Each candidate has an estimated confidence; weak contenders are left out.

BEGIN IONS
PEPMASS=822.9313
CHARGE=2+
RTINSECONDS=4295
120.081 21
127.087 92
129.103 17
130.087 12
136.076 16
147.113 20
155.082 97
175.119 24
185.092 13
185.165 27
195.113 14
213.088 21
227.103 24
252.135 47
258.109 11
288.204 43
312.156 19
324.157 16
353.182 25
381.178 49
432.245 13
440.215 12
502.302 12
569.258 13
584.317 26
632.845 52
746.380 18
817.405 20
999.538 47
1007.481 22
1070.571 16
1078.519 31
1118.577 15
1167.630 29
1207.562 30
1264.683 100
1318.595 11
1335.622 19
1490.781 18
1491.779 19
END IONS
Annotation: 1264.68 = y11 | 155.08 = b2 | 127.09 = a2 | 632.85 = y11^2 | 381.18 = b4 | 252.14 = b3 | 1167.63 = y10 | 584.32 = y10^2 | 353.18 = a4 | 227.10 = internal PE | 147.11 = y1 | 1491.78 = y13 M+1 | 1490.78 = y13 | 129.10 = y1-18 | 324.16 = internal PPE | 1070.57 = y9 | 195.11 = internal PP | 130.09 = y1-17
Leading candidate: GPPEPPPVQLELEDK [near certain, 99%]
Mods: none; Backbone bonds with an ion: 6 of 14; Neutral mass: 1643.848 Da; Stretches of unproven order: G1-P2, P7-D14

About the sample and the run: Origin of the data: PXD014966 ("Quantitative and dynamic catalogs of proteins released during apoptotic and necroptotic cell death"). The sample was taken from Homo sapiens. Sample conditions: time: 7 h; method: label-free. The proteins had been digested by trypsin. Spectra were acquired by HCD fragmentation.